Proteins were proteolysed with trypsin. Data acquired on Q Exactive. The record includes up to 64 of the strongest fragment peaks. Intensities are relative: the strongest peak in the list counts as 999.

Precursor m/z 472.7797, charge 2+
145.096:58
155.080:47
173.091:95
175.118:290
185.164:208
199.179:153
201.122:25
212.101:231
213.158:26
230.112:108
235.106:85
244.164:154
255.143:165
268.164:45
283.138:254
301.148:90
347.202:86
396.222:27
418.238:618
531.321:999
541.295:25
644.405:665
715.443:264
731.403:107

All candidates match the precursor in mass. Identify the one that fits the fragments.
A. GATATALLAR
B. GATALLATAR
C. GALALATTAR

Choice B, GATALLATAR.

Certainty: 0.99
Labelled peaks: 145.096 is AT-CO internal | 155.080 is AT-H2O internal | 173.091 is AT internal | 175.118 is y1 | 212.101 is b3-H2O | 230.112 is b3 | 283.138 is b4-H2O | 301.148 is b4 | 347.202 is y3 | 396.222 is b5-H2O | 418.238 is y4 | 531.321 is y5 | 644.405 is y6 | 715.443 is y7